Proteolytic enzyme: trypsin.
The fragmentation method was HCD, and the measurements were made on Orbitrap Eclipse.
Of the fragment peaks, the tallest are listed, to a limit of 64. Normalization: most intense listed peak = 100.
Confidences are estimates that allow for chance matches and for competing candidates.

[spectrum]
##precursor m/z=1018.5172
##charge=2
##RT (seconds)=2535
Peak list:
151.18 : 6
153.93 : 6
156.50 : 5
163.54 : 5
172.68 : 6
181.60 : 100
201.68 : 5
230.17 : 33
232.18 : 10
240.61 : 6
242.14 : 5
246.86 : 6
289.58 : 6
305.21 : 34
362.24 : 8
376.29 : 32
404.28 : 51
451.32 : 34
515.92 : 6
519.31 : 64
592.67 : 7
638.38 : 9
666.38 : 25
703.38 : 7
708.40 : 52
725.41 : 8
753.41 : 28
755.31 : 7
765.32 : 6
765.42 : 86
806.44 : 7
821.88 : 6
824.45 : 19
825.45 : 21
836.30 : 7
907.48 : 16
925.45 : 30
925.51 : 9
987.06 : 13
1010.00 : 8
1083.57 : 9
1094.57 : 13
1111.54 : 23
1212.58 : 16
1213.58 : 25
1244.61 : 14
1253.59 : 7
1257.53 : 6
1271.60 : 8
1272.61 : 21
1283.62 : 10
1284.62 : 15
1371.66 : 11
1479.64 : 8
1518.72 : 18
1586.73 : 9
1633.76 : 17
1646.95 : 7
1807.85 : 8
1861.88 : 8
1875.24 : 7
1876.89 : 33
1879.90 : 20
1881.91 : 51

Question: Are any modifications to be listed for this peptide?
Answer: Yes (a TMTpro tag on the N-terminus, carbamidomethylation on C8, carbamidomethylation on C11 and a TMTpro tag on K12).

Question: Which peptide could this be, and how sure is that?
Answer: (tmtpro)-VDFSATWC(cam)GPC(cam)K(tmtpro)
Reliability: secure

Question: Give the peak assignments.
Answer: y(4) = 765.42 | b(2) = 519.31 | y(3) = 708.40 | b(1) = 404.28 | y(1) = 451.32 | cleaved tag = 305.21 | a(1) = 376.29 | y(5) = 925.45 | b(4) = 753.41 | b(3) = 666.38 | y(6) = 1111.54 | b(5) = 824.45 | b(6)-H2O = 907.48 | y(7) = 1212.58 | y(8) = 1283.62 | a(3) = 638.38 | a(4) = 725.41 | b(8) = 1271.60 | precursor-NH3++ = 1010.00 | b(5)-H2O = 806.44 | b(8)-H2O = 1253.59

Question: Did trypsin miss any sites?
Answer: None.